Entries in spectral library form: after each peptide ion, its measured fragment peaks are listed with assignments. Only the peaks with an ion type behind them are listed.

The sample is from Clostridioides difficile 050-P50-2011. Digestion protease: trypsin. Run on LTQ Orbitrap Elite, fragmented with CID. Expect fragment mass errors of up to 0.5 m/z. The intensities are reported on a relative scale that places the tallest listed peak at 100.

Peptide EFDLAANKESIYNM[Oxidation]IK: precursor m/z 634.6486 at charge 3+
> [374.2,10] b3-H2O
> [443.1,13] y11^3+ or y7^2+
> [487.2,32] b4-H2O
> [521.3,27] y4
> [544.5,23] b10-H2O^2+
> [553.5,19] b10^2+
> [558.4,32] b5-H2O
> [559.4,16] b5-H2O M+1
> [571.3,16] y9^2+
> [592.0,38] y15^3+
> [601.0,23] b11-H2O^2+
> [610.1,8] b11^2+
> [664.1,100] y11^2+
> [684.4,94] y5
> [685.3,48] y5 M+1
> [699.7,97] y12^2+
> [756.1,17] y13^2+
> [797.5,20] y6
> [798.5,10] y6 M+1
> [813.4,44] y14^2+
> [869.6,8] b15-H2O^2+
> [884.6,21] y7
> [885.6,12] y7 M+1
Probability: 99%